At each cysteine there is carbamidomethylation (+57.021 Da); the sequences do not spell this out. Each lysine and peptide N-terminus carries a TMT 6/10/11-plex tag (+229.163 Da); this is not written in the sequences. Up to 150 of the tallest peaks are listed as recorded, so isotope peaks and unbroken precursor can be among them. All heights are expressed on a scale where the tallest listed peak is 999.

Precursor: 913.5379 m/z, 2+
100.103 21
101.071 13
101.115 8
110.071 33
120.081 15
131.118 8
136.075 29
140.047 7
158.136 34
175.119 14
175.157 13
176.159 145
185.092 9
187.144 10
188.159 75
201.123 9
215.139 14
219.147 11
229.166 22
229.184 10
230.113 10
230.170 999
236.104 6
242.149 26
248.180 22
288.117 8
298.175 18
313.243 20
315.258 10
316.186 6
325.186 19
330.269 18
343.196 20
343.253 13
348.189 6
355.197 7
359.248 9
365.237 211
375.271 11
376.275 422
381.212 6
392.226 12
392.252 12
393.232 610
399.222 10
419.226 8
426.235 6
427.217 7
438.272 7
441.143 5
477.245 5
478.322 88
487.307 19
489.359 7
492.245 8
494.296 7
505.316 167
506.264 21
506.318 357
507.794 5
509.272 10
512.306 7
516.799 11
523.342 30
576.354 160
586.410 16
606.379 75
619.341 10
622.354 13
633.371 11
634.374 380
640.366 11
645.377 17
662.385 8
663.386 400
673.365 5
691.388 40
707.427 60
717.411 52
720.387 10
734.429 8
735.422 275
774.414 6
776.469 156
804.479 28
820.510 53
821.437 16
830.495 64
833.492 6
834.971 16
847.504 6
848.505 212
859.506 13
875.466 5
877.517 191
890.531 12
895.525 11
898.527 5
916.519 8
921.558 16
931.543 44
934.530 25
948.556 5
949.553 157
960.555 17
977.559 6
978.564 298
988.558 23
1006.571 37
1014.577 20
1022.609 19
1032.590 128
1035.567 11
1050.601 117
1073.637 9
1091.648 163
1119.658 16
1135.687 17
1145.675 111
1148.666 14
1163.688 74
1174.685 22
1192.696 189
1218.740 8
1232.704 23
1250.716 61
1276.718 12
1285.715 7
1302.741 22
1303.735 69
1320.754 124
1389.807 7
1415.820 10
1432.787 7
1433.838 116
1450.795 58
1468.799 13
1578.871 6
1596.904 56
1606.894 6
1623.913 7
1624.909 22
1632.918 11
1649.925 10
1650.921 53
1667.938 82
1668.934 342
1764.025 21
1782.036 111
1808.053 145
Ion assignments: Q immonium = 101.071 | Y immonium = 136.075 | int. TL-CO = 187.144 | int. IS = 201.123 | int. TL = 215.139 | int. QT = 230.113 | cleaved tag = 230.170 | int. LQ = 242.149 | int. SAE = 288.117 | int. TLT-H2O = 298.175 | int. TLT = 316.186 | int. LQT-H2O = 325.186 | int. LQT = 343.196 | y1-NH3 = 359.248 | a1 = 365.237 | y1 = 376.275 | b1 = 393.232 | a2 = 478.322 | y2-H2O = 487.307 | y2 = 505.316 | b2 = 506.318 | y3 = 576.354 | a3 = 606.379 | b3 = 634.374 | y4-H2O = 645.377 | y4 = 663.386 | a4 = 707.427 | b4 = 735.422 | y5 = 776.469 | a5 = 820.510 | b5-H2O = 830.495 | b5 = 848.505 | y6-H2O = 859.506 | y6 = 877.517 | a6 = 921.558 | b6-H2O = 931.543 | b6 = 949.553 | y7-H2O = 960.555 | y7 = 978.564 | a7 = 1022.609 | b7-H2O = 1032.590 | b7 = 1050.601 | y8-H2O = 1073.637 | y8 = 1091.648 | a8 = 1135.687 | b8-H2O = 1145.675 | b8 = 1163.688 | y9-H2O = 1174.685 | y9 = 1192.696 | b9-H2O = 1232.704 | b9 = 1250.716 | y10-H2O = 1302.741 | b10-H2O = 1303.735 | y10 = 1320.754 | y11-H2O = 1415.820 | b11-H2O = 1432.787 | y11 = 1433.838 | b11 = 1450.795
Peptide matches:
1. YLQTLTTISAEK, 0.99
Molecular formula: C77[13C]8H142N16[15N]2O25; Theoretical neutral mass: 1825.0603 Da; Precursor mass error: +0.5 ppm; Matched intensity: 77%; Precursor neutral mass: 1825.061 Da; Order not shown by the fragments: none

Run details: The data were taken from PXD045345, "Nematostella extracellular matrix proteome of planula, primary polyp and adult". The sample derives from Nematostella vectensis. Conditions of this sample: material: decellularized mesoglea (extracellular matrix). The proteins underwent trypsin digestion. Instrument: Q Exactive.